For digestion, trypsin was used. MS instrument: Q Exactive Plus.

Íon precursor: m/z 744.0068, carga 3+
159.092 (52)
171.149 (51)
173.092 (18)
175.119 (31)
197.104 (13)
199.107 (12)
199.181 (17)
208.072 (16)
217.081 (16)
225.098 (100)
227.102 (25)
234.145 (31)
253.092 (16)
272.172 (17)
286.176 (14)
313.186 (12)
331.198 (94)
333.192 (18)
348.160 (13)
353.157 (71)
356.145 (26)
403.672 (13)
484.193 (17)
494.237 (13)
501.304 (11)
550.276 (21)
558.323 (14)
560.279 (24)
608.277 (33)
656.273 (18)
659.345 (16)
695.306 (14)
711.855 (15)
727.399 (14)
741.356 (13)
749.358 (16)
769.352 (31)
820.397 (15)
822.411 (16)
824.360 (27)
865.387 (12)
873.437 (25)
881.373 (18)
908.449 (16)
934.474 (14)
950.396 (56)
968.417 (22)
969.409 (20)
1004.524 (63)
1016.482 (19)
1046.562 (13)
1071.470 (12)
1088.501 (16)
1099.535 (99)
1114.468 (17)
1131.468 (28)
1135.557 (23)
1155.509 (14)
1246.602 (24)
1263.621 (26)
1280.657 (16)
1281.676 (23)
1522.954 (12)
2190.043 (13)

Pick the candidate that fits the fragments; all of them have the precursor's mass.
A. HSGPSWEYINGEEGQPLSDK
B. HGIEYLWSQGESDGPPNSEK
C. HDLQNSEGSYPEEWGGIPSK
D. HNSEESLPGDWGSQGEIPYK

The peptide is HDLQNSEGSYPEEWGGIPSK (C). For the b and y ions, the match counts are 2 for A, 0 for B, 17 for C and 0 for D.

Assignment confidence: confident, 99%
Assignments: 234.145 y2 | 331.198 y3 | 501.304 y5 | 558.323 y6 | 873.437 y8 | 1099.535 y10 | 550.276 y10²⁺ | 253.092 b2 | 494.237 b4 | 608.277 b5 | 695.306 b6 | 348.160 b6²⁺ | 824.360 b7 | 881.373 b8 | 968.417 b9 | 1131.468 b10 | 950.396 b17²⁺ | 313.186 y3-H2O | 403.672 b7-H2O²⁺ | 225.098 a2 | 199.107 internal PE-CO | 217.081 internal SE | 227.102 internal PE | 356.145 internal PEE | 159.092 imm W